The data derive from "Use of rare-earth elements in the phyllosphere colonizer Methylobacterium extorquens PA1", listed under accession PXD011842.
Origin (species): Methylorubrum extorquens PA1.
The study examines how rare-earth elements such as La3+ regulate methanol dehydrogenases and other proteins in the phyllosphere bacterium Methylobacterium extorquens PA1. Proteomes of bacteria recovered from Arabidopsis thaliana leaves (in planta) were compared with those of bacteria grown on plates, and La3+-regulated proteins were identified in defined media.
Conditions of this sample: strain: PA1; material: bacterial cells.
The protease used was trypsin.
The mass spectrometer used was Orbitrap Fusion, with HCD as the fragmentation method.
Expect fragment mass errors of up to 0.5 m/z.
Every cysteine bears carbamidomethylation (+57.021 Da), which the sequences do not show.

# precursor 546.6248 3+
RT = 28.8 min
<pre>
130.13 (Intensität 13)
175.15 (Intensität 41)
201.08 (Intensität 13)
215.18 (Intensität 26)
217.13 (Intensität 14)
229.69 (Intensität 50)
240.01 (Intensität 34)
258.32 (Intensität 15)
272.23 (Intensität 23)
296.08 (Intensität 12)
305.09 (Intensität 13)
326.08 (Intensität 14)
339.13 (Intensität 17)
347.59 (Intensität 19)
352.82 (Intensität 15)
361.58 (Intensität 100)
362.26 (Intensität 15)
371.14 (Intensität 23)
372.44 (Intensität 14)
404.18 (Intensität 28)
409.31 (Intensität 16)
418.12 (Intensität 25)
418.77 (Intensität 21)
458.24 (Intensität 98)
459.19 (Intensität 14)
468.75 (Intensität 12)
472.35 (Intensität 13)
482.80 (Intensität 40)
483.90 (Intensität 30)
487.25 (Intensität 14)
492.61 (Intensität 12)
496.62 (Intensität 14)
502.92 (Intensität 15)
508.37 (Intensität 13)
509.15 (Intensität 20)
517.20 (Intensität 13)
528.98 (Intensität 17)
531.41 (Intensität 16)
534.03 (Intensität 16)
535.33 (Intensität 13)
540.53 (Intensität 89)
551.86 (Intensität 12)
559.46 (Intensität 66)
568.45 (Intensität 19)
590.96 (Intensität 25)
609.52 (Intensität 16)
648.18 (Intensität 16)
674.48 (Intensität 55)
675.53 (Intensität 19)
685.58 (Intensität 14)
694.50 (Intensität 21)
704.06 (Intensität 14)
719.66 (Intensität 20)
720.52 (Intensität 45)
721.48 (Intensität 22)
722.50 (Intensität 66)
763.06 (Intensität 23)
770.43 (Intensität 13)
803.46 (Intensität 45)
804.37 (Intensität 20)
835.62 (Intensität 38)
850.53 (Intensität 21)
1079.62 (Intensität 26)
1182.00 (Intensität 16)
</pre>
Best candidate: LHRVSELEDTPSVR
Probability correct: 99%
Other contenders: none close
PTMs: none | Elemental formula: C69H116N22O24 | Matched intensity: 47% | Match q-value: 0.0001 | From protein: Large ribosomal subunit protein uL30 (rpmD, A9W4S2) | Residues: 33-46
Fragment assignments: {"175.15": "y1", "229.69": "y4 2+", "409.31": "b7-H2O 2+", "458.24": "y4", "459.19": "y4 isotope", "482.80": "b8 2+", "531.41": "b9-H2O 2+", "540.53": "b9 2+", "559.46": "y5", "590.96": "b10 2+", "674.48": "y6", "675.53": "y6 isotope", "685.58": "y12-H2O 2+", "694.50": "y12 2+ or a6", "722.50": "b6", "763.06": "y13 2+", "803.46": "y7", "804.37": "y7 isotope", "835.62": "b7", "1079.62": "b9"}